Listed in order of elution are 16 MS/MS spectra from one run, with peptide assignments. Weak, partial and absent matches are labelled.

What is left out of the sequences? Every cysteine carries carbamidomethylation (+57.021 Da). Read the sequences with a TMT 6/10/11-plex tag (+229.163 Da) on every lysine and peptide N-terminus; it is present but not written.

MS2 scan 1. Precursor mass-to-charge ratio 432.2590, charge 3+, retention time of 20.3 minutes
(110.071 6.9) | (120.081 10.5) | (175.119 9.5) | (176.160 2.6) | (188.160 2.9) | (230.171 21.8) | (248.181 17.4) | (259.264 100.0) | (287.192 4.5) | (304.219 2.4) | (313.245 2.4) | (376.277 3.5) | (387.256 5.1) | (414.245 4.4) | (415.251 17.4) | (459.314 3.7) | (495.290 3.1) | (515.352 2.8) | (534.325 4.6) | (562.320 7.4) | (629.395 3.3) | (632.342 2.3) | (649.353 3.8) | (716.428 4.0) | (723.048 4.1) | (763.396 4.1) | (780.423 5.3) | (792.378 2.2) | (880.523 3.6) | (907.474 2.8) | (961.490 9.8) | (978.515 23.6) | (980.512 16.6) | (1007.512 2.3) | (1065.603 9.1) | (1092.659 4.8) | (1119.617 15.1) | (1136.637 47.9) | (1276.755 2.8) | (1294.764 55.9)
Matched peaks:
175.119,y1 +R
880.523,y5
287.192,b1 +G
415.251,b2 +Q
562.320,b3 +F
649.353,b4 +S
763.396,b5 +N
515.352,y2-NH3
629.395,y3-NH3
716.428,y4-NH3
387.256,a2
534.325,a3
1294.764,prec
120.081,imm F
230.171,intact tag
Ranked matches: {"GQFSNKR": "firm, 99%"}
Mass error: -0.6 ppm | From protein: 5-deoxy-glucuronate isomerase (iolB, P42413) | Organism: Bacillus subtilis | Measured neutral mass: 1293.755 Da | Order not shown by the fragments: none

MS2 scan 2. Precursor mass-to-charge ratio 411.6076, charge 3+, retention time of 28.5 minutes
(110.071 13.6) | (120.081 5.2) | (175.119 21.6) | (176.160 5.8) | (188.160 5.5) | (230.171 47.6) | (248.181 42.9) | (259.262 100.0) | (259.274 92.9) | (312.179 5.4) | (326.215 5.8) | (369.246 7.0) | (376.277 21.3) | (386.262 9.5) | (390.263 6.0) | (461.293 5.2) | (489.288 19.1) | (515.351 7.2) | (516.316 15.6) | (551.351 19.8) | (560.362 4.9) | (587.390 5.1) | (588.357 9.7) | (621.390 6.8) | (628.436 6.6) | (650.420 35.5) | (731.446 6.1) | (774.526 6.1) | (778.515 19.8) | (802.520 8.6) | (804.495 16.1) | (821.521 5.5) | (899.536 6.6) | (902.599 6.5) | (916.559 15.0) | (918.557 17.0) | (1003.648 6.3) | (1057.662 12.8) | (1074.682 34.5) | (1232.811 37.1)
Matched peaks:
175.119,y1 +R
902.599,y6
489.288,b3 +TGT
588.357,b4 +V
515.351,y2-NH3
628.436,y3-NH3
461.293,a3
560.362,a4
1232.811,prec
230.171,intact tag
Ranked matches: {"TGTVLKR": "good, 90%"}
Mass error: -0.7 ppm | From protein: Protein PhoH2 (ylaK, O07635) | Organism: Bacillus subtilis | Measured neutral mass: 1231.801 Da | Order not shown by the fragments: G2-T3, L5-K6

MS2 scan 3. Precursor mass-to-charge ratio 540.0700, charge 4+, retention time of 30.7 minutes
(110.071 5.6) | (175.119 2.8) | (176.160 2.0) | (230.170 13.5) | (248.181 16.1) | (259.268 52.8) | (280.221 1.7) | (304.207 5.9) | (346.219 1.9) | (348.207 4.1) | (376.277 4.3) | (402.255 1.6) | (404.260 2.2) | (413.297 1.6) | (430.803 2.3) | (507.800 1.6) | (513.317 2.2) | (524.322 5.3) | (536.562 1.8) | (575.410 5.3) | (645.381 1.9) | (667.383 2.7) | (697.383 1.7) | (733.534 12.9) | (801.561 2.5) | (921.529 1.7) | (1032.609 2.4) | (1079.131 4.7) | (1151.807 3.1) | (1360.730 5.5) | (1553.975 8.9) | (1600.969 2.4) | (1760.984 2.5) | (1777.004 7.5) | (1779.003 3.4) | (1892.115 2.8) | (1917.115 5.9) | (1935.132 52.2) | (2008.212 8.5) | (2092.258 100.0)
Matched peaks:
376.277,y1 +K
733.534,y2 +K
801.561,b3 +KLT
1360.730,b8-CH4SO
1079.131,prec(2+)
230.170,intact tag
Ranked matches: {"KLTSM(ox)CNDKK": "good, 90%"}
Mass error: +1.9 ppm | From protein: GTP cyclohydrolase 1 type 2 homolog (yqfO, P54472) | Organism: Bacillus subtilis | Measured neutral mass: 2156.251 Da | Order not shown by the fragments: K1-T3, S4-D8

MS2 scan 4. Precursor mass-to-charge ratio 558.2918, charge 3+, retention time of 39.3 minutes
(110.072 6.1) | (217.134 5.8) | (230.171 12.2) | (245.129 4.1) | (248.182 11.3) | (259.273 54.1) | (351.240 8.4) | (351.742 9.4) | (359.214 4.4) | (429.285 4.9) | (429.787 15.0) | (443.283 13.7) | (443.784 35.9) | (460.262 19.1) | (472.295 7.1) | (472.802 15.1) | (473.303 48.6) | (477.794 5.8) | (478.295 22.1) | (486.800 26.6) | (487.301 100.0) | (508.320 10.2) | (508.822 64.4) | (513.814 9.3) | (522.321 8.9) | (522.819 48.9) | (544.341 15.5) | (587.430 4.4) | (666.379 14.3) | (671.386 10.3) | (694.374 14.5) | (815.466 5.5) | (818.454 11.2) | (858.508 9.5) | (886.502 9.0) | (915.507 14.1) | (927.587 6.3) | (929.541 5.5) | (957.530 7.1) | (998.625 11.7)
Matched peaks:
359.214,b1 +E
460.262,b2 +T
694.374,b4 +PH
671.386,y6-CH4SO
818.454,y7-CH4SO
915.507,y8-CH4SO
666.379,a4
110.072,imm H
230.171,intact tag
Ranked matches: {"ETPHPFINSM(ox)VR": "good, 90%"}
Mass error: -4.2 ppm | From protein: Bifunctional cytochrome P450/NADPH--P450 reductase 1 (cypD, O08394) | Organism: Bacillus subtilis | Measured neutral mass: 1671.854 Da | Order not shown by the fragments: P3-H4, P5-R12

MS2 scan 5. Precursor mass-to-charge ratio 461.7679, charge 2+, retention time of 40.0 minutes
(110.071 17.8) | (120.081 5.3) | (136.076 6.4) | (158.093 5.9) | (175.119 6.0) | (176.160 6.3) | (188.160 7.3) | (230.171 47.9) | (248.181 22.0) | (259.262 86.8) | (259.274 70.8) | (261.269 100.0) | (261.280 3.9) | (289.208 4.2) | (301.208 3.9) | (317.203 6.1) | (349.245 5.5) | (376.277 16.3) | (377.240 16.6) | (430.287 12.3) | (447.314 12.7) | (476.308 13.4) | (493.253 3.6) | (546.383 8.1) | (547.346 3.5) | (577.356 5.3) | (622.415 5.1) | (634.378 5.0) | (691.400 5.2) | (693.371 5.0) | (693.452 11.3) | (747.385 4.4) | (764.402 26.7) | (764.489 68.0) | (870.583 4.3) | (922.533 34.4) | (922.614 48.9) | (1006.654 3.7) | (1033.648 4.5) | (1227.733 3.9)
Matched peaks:
175.119,y1 +R
493.253,y5
317.203,b1 +S
430.287,b2 +L
577.356,b3 +F
634.378,b4 +G
691.400,b5 +G
158.093,y1-NH3
289.208,a1
922.533,prec
120.081,imm F
230.171,intact tag
Ranked matches: {"SLFGGGR": "good, 90%"}
Mass error: -2.4 ppm | From protein: Chromosome partition protein Smc (smc, P51834) | Organism: Bacillus subtilis | Measured neutral mass: 921.521 Da | Order not shown by the fragments: none

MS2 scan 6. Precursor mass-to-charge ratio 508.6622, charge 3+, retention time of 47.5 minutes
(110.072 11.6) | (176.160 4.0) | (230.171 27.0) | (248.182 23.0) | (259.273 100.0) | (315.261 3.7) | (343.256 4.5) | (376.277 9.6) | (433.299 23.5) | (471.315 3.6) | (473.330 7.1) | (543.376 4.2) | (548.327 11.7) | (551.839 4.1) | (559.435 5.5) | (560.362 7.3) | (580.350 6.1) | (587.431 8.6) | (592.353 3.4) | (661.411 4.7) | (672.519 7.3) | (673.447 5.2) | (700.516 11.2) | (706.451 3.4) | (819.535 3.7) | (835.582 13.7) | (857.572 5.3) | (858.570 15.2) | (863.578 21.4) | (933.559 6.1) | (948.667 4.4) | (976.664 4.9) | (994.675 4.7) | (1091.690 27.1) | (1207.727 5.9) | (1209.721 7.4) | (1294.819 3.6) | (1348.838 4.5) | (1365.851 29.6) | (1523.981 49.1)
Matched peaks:
376.277,y1 +K
433.299,y2 +G
548.327,y3 +D
661.411,y4 +I
587.431,b1 +K
700.516,b2 +L
863.578,b3 +Y
976.664,b4 +I
1091.690,b5 +D
559.435,a1
672.519,a2
835.582,a3
948.667,a4
1523.981,prec
230.171,intact tag
Ranked matches: {"KLYIDGK": "firm, 99%"}
Mass error: -2.9 ppm | From protein: Putative aldehyde dehydrogenase DhaS (dhaS, O34660) | Organism: Bacillus subtilis | Measured neutral mass: 1522.965 Da | Order not shown by the fragments: none

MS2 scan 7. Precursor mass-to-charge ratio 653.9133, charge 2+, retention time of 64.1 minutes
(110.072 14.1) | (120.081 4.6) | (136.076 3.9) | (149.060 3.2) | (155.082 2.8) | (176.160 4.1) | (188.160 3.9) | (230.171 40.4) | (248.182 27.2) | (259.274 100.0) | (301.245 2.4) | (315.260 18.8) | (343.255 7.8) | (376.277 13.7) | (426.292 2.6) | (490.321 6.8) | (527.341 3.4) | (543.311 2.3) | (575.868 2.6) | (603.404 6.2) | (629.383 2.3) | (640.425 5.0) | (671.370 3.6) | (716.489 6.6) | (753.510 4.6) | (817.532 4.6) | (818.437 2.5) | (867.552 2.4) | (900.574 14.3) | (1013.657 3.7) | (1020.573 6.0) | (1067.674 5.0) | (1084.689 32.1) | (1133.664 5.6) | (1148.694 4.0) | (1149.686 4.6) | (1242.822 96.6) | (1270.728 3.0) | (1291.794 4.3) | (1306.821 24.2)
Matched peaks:
376.277,y1 +K
490.321,y2 +N
603.404,y3 +L
716.489,y4 +L
817.532,y5 +T
343.255,b1 +I
900.574,y6-CH4SO
426.292,b2-CH4SO
527.341,b3-CH4SO
640.425,b4-CH4SO
753.510,b5-CH4SO
867.552,b6-CH4SO
315.260,a1
1306.821,prec
230.171,intact tag
Ranked matches: {"IM(ox)TLLNK": "good, 90%"}
Mass error: +1.9 ppm | From protein: Uncharacterized protein YfmG (yfmG, O34722) | Organism: Bacillus subtilis | Measured neutral mass: 1305.812 Da | Order not shown by the fragments: none

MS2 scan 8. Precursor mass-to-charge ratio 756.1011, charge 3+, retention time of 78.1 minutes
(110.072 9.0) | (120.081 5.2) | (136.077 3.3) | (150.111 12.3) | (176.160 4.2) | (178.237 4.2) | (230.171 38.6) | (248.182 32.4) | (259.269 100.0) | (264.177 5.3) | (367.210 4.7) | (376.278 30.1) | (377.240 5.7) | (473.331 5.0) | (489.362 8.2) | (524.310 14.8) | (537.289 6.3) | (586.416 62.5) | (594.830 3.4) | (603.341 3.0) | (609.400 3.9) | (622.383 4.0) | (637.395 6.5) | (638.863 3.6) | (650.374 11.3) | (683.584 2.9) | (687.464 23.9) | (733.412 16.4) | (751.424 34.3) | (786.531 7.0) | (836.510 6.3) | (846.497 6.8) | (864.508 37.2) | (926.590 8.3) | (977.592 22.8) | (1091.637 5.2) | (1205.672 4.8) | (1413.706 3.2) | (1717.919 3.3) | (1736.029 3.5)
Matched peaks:
376.278,y1 +K
489.362,y2 +I
586.416,y3 +P
687.464,y4 +T
786.531,y5 +V
537.289,b3 +YSG
650.374,b4 +I
751.424,b5 +T
864.508,b6 +L
977.592,b7 +I
1091.637,b8 +N
1205.672,b9 +N
926.590,y7-CH4SO
733.412,b5-H2O
846.497,b6-H2O
622.383,a4
836.510,a6
136.077,imm Y
230.171,intact tag
Ranked matches: {"YSGITLINNAGM(ox)VTPIK": "firm, 99%"}
Mass error: +0.3 ppm | From protein: Benzil reductase ((S)-benzoin forming) (yueD, O32099) | Organism: Bacillus subtilis | Measured neutral mass: 2265.281 Da | Order not shown by the fragments: Y1-G3, A10-M12

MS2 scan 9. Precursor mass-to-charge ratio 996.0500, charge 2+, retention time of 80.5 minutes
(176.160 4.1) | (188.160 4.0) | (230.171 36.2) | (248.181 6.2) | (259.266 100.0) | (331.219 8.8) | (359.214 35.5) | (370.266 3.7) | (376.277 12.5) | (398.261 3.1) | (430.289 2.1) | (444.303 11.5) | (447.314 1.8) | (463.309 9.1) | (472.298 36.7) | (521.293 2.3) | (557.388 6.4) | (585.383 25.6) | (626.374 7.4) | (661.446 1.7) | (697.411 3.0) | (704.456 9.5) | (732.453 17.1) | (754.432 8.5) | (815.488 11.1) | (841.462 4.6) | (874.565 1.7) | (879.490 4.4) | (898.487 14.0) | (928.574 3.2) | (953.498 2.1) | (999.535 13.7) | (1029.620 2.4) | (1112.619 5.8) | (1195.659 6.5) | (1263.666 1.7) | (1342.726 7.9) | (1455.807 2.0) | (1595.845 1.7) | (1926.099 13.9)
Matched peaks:
376.277,y1 +K
463.309,y2 +S
626.374,y3 +Y
697.411,y4 +A
754.432,y5 +G
841.462,y6 +S
898.487,y7 +G
999.535,y8 +T
1112.619,y9 +I
359.214,b1 +E
472.298,b2 +I
585.383,b3 +I
732.453,b4 +F
879.490,b5 +M(ox)
1195.659,y10-CH4SO
1342.726,y11-CH4SO
1455.807,y12-CH4SO
815.488,b5-CH4SO
928.574,b6-CH4SO
1029.620,b7-CH4SO
331.219,a1
444.303,a2
557.388,a3
704.456,a4
230.171,intact tag
Ranked matches: {"EIIFM(ox)ITGSGAYSK": "firm, 99%"}
Mass error: +0.2 ppm | From protein: Peptide chain release factor 1 (prfA, P45872) | Organism: Bacillus subtilis | Measured neutral mass: 1990.085 Da | Order not shown by the fragments: none

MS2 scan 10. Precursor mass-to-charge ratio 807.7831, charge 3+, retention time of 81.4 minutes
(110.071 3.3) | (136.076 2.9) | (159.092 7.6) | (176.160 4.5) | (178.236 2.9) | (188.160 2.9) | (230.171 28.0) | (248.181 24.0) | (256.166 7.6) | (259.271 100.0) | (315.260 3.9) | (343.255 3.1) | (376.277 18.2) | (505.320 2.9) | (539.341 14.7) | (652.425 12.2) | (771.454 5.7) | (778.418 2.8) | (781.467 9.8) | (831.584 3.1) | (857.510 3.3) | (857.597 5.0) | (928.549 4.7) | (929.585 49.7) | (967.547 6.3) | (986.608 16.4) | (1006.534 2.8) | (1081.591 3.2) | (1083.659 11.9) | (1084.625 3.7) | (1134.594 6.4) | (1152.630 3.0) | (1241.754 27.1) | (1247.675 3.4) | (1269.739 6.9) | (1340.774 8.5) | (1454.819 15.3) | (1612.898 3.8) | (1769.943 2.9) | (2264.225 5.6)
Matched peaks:
376.277,y1 +K
539.341,y2 +Y
652.425,y3 +L
781.467,y4 +E
967.547,y5 +W
1081.591,y6 +N
1152.630,y7 +A
343.255,b1 +L
929.585,b4 +KND
986.608,b5 +G
1083.659,b6 +P
1269.739,b7 +W
1340.774,b8 +A
1454.819,b9 +N
1769.943,b11 +WE
315.260,a1
136.076,imm Y
159.092,imm W
230.171,intact tag
Ranked matches: {"LKNDGPWANWELYK": "good, 90%"}
Mass error: -7.7 ppm | From protein: Uncharacterized ATP-dependent helicase YqhH (yqhH, P54509) | Organism: Bacillus subtilis | Measured neutral mass: 2420.327 Da | Order not shown by the fragments: K2-D4

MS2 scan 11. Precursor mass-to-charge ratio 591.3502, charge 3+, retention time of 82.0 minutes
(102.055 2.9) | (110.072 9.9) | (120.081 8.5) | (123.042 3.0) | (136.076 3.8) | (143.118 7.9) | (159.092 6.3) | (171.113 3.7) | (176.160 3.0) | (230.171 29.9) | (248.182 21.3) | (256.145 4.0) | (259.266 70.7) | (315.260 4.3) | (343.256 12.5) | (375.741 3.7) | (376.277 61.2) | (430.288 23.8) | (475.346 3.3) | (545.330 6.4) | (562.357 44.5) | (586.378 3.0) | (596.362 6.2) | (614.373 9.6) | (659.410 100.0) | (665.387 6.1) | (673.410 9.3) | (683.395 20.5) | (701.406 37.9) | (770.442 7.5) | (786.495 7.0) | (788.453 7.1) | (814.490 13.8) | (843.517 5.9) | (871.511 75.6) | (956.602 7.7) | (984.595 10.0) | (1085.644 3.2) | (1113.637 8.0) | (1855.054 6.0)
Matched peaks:
376.277,y1 +K
562.357,y2 +W
659.410,y3 +P
788.453,y4 +E
343.256,b1 +L
430.288,b2 +S
614.373,b4 +PS
701.406,b5 +S
814.490,b6 +L
871.511,b7 +G
984.595,b8 +L
1113.637,b9 +E
545.330,y2-NH3
770.442,y4-H2O
596.362,b4-H2O
683.395,b5-H2O
315.260,a1
586.378,a4
673.410,a5
786.495,a6
843.517,a7
956.602,a8
1085.644,a9
143.118,LG-CO internal
171.113,LG internal
102.055,imm E
159.092,imm W
230.171,intact tag
Ranked matches: {"LSPSSLGLEPWK": "firm, 99%"}
Mass error: +0.1 ppm | From protein: Putative NAD(P)H nitroreductase YfkO (yfkO, O34475) | Organism: Bacillus subtilis | Measured neutral mass: 1771.029 Da | Order not shown by the fragments: P3-S4

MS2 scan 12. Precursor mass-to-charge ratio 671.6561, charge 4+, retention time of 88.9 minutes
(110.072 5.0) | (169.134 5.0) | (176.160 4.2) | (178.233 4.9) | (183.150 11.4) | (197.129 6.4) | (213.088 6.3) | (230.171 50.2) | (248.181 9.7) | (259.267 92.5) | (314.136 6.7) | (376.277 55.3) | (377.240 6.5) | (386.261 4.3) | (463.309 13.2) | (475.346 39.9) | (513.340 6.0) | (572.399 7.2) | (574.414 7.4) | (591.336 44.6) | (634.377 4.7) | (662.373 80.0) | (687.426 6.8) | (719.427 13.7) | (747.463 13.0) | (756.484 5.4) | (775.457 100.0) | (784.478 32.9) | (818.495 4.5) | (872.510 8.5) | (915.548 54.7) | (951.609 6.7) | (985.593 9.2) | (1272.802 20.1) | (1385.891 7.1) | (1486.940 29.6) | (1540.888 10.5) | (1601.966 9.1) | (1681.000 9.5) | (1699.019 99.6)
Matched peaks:
376.277,y1 +K
463.309,y2 +S
719.427,y4 +QQ
818.495,y5 +V
915.548,y6 +P
1272.802,y7 +K
1385.891,y8 +L
1486.940,y9 +T
1601.966,y10 +D
1699.019,y11 +P
377.240,b1 +F
591.336,b3 +VD
662.373,b4 +A
775.457,b5 +L
872.510,b6 +P
985.593,b7 +I
1681.000,y11-H2O
634.377,a4
747.463,a5
169.134,PV-CO internal
197.129,PV internal
213.088,PD internal
314.136,PDT internal
572.399,TLK internal
687.426,DTLK internal
784.478,PDTLK internal
230.171,intact tag
Ranked matches: {"FVDALPIPDTLKPVQQSK": "firm, 99%"}
Mass error: +0.9 ppm | From protein: Laccase (cotA, P07788) | Organism: Bacillus subtilis | Measured neutral mass: 2682.595 Da | Order not shown by the fragments: V2-D3

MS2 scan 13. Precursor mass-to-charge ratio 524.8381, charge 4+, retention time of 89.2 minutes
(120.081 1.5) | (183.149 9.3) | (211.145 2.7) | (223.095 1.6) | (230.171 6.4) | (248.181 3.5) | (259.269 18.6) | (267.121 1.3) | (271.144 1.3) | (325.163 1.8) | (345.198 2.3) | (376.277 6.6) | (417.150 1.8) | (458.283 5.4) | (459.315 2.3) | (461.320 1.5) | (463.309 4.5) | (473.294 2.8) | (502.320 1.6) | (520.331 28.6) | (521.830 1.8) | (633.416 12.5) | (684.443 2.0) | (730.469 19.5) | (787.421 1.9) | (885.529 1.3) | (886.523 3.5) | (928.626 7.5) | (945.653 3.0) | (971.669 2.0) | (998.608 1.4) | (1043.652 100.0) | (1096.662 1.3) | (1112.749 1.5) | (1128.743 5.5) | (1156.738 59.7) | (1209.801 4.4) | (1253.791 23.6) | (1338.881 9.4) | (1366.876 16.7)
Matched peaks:
376.277,y1 +K
463.309,y2 +S
520.331,y3 +G
633.416,y4 +L
730.469,y5 +P
345.198,b1 +D
458.283,b2 +L
928.626,b4 +IK
1043.652,b5 +D
1156.738,b6 +L
1253.791,b7 +P
1366.876,b8 +I
502.320,y3-H2O
1128.743,a6
1338.881,a8
183.149,LP-CO internal
211.145,LP internal
473.294,KD internal
230.171,intact tag
Ranked matches: {"DLIKDLPIPLGSK": "firm, 99%"}
Mass error: +0.4 ppm | From protein: Putative Rieske 2Fe-2S iron-sulfur protein YhfW (yhfW, O07622) | Organism: Bacillus subtilis | Measured neutral mass: 2095.323 Da | Order not shown by the fragments: I3-K4

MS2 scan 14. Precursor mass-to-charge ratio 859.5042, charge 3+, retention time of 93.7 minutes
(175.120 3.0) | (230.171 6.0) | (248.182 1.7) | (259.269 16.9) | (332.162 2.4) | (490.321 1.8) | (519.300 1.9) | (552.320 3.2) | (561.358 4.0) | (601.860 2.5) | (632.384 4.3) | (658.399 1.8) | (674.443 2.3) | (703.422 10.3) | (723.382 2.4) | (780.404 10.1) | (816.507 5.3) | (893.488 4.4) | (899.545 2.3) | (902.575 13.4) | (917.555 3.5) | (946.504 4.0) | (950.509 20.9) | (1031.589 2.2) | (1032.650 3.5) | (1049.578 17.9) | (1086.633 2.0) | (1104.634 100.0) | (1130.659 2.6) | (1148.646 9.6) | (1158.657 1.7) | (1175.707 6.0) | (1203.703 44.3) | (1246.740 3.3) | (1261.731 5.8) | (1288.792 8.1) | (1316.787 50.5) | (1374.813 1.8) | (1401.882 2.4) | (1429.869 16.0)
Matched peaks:
490.321,y2 +NK
561.358,y3 +A
674.443,y4 +I
1246.740,y9
519.300,b3 +TST
632.384,b4 +I
703.422,b5 +A
816.507,b6 +L
917.555,b7 +T
1031.589,b8 +N
1130.659,b9 +V
899.545,b7-H2O
230.171,intact tag
Ranked matches: {"TSTIALTNVTVPYALQIANK": "good, 90%"}
Mass error: -3.2 ppm | From protein: Alanine dehydrogenase (ald, Q08352) | Organism: Bacillus subtilis | Measured neutral mass: 2575.491 Da | Order not shown by the fragments: T1-T3, T10-V11, P12-Q16, N19-K20
Likely also present: IKSDSDVLLVVGIGGSYLGAR/3 at m/z 859.84, with y1 175.120, y7 723.382, y8 780.404, y9 893.488, b4 902.575, y10 950.509, y11 1049.578, b6 1104.634, y12 1148.646, b7 1203.703, y13 1261.731, b8 1316.787, y14 1374.813, b9 1429.869

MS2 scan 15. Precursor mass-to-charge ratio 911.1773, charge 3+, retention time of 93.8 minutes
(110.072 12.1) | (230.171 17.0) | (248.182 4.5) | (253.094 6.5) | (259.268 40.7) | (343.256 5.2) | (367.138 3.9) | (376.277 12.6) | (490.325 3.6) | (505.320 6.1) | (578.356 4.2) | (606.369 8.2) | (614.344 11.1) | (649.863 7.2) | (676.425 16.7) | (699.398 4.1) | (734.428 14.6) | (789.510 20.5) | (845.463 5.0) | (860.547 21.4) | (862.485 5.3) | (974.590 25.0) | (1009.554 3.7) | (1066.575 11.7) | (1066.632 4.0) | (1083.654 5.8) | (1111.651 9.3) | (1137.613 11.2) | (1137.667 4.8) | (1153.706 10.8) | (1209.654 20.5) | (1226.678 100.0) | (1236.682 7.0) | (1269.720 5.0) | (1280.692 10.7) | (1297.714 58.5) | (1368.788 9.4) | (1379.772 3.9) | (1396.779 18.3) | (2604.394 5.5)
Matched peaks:
376.277,y1 +K
505.320,y2 +E
606.369,y3 +T
734.428,y5 +GA
862.485,y6 +Q
1009.554,y7 +F
1066.575,y8 +G
1137.613,y9 +A
1236.682,y10 +V
343.256,b1 +L
490.325,b2 +F
676.425,b4 +SV
789.510,b5 +L
860.547,b6 +A
974.590,b7 +N
1111.651,b8 +H
1226.678,b9 +D
1297.714,b10 +A
1396.779,b11 +V
845.463,y6-NH3
1209.654,b9-NH3
1280.692,b10-NH3
1083.654,a8
1269.720,a10
1368.788,a11
253.094,HD internal
367.138,NHD internal
110.072,imm H
230.171,intact tag
Ranked matches: {"LFSVLANHDAVVVAGFQGATEK": "firm, 99%"}
Mass error: -0.4 ppm | From protein: Aspartokinase 1 (dapG, Q04795) | Organism: Bacillus subtilis | Measured neutral mass: 2730.510 Da | Order not shown by the fragments: S3-V4, G18-A19

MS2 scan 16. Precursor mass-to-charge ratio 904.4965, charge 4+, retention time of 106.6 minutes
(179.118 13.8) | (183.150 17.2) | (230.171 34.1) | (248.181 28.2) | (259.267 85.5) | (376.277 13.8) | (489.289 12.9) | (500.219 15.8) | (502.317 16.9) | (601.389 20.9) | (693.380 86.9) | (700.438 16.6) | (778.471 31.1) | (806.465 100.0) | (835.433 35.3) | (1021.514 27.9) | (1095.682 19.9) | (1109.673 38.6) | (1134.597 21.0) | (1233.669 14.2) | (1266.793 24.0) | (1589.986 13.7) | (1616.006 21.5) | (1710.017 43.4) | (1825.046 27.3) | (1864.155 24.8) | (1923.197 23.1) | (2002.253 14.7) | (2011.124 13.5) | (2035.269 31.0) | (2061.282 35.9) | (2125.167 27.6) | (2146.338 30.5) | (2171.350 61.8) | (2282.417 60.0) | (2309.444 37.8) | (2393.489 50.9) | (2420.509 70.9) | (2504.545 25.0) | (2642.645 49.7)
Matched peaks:
700.438,y6
1109.673,y10
1710.017,y13 +ENK
1825.046,y14 +D
2011.124,y15 +W
2125.167,y16 +N
489.289,b3 +TAS
693.380,b5 +FG
806.465,b6 +I
778.471,a6
500.219,PLCE internal
230.171,intact tag
Ranked matches: {"TASFGIPLCELANWDENKPQALILTPTR picked at isotope +1": "tentative, 55%", "TASFGIPLCELADWDENKPQALILTPTR": "speculative, 35%"}
Different peptides fit this precursor.
Measured neutral mass: 3613.957 Da (M+1 peak)

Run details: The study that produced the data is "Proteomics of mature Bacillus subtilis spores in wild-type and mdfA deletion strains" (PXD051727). Origin (species): Bacillus subtilis PY79. Sample conditions: strain: PY79; material: mature spores; extract: high pH reversed-phase peptide fraction; fraction: 7. Digestion enzyme: trypsin. Analysis was carried out on Orbitrap Fusion.